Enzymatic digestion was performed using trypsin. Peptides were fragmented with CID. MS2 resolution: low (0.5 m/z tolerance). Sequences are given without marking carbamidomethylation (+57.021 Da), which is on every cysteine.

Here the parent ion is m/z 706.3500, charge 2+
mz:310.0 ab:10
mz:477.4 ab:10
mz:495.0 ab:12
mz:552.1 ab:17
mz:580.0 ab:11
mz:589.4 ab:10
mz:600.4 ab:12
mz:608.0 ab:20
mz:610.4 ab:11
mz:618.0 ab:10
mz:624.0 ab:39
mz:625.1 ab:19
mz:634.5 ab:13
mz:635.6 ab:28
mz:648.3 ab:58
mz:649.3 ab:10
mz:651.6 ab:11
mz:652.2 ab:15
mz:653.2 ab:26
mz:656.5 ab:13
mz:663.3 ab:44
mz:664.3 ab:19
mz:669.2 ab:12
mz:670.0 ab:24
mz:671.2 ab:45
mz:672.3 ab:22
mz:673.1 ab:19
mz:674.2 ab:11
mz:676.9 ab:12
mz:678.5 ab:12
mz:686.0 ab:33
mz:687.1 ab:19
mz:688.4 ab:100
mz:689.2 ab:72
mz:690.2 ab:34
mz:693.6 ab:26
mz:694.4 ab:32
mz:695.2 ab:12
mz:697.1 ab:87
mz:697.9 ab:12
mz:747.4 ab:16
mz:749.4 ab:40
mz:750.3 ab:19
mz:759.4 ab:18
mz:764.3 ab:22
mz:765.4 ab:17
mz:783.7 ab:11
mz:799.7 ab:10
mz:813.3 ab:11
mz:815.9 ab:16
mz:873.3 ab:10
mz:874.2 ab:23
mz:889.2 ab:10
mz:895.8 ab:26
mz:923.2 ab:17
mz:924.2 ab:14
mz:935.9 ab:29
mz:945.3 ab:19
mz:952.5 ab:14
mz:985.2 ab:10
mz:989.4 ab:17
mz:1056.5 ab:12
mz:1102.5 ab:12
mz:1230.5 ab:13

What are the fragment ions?
310.0 (y2 +QY); 648.3 (y6); 749.4 (y7 +T); 1056.5 (y9 +FC); 663.3 (b5); 764.3 (b6 +T); 989.4 (b9 +PGA); 1102.5 (b10 +L); 1230.5 (b11 +Q); 697.1 (precursor-H2O^2+); 649.3 (y6 isotope); 664.3 (b5 isotope); 750.3 (y7 isotope)

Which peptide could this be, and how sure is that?
1) ELLFCTPGALQY, high